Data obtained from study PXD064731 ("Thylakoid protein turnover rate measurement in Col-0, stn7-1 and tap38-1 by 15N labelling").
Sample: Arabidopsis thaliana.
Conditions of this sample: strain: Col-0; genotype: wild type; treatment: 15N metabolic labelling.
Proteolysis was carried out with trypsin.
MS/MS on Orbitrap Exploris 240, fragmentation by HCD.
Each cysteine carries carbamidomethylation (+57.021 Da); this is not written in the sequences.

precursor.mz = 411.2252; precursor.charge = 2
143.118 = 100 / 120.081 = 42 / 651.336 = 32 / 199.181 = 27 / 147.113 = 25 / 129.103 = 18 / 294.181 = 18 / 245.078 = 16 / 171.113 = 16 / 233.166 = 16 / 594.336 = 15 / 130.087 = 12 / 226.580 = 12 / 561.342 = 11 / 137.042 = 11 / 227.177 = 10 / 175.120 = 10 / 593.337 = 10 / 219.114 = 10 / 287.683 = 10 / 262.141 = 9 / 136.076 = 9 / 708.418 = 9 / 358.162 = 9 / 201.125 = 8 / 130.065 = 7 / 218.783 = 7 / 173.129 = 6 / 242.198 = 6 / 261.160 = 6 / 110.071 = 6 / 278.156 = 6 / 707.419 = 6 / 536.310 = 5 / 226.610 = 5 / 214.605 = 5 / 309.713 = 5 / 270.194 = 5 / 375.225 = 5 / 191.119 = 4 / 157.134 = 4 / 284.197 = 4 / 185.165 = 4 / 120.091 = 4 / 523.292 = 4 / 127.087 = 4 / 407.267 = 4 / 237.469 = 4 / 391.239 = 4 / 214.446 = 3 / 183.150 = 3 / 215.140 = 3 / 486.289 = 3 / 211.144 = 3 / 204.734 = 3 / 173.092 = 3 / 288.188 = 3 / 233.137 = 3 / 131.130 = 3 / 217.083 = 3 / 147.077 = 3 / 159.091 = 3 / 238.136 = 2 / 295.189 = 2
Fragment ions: 147.11 [y1 +K], 294.18 [y2 +F], 407.27 [y3 +L], 536.31 [y4 +E], 651.34 [y5 +D], 171.11 [b2 +GL], 129.10 [y1-H2O], 130.09 [y1-NH3], 143.12 [a2], 217.08 [DE-CO internal], 233.17 [LF-CO internal], 245.08 [DE internal], 261.16 [LF internal], 358.16 [LDE internal], 120.08 [F immonium]
Sequence: GLDELFK
Probability correct: 0.95
Could also be: nothing close
Modifications: none
Elemental formula: C38H60N8O12
Calculated monoisotopic mass: 820.4331 Da
Precursor mass error: +3.4 ppm
Observed mass: 820.436 Da